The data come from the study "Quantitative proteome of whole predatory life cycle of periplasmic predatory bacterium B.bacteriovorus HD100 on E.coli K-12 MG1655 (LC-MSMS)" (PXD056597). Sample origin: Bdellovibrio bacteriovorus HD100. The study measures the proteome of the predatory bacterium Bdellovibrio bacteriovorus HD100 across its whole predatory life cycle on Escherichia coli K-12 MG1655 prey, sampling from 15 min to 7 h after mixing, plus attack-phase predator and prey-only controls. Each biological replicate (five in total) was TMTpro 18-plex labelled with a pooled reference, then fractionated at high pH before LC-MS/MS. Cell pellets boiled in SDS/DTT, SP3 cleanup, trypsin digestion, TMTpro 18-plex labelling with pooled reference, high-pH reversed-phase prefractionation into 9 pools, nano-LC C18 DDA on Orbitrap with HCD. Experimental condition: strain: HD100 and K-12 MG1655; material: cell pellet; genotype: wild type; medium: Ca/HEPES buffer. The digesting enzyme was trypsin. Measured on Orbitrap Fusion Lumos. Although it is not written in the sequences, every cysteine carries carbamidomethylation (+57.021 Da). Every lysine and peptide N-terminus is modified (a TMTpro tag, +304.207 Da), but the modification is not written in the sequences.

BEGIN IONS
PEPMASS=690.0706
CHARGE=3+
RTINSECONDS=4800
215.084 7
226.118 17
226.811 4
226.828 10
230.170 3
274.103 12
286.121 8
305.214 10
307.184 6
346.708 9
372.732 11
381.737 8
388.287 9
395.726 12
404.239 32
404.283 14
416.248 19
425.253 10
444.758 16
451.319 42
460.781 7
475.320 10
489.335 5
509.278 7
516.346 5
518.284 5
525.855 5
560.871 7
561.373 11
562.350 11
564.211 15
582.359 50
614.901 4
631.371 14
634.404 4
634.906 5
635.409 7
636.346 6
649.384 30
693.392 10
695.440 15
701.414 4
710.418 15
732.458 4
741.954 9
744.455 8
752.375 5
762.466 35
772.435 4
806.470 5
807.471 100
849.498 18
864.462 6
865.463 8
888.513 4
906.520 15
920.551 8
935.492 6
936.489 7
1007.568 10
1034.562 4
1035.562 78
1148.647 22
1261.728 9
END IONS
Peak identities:
mz,ion
451.319,y1 +K
582.359,y2 +M
710.418,y3 +Q
807.471,y4 +P
404.239,y4++
920.551,y5 +L
460.781,y5++
404.283,b1 +V
475.320,b2 +A
562.350,b3 +S
649.384,b4 +S
762.466,b5 +L
849.498,b6 +S
906.520,b7 +G
1035.562,b8 +E
1148.647,b9 +I
1261.728,b10 +L
693.392,y3-NH3
395.726,y4-NH3++
701.414,y10-H2O++
631.371,b4-H2O
744.455,b5-H2O
888.513,b7-H2O
1007.568,a8
226.118,internal-PQ
274.103,internal-SGE
305.214,whole tag
Interpretation: VASSLSGEILPQMK (99%)
Modified residues: only the fixed ones; Elemental formula: C79[13C]14H160N18[15N]4O27S; Explained intensity: 68%; Cleavages seen: 13 of 13; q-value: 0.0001; Protein match: AroE protein (aroE, Q6MMW5); Organism: Bdellovibrio bacteriovorus; Stretches of unproven order: none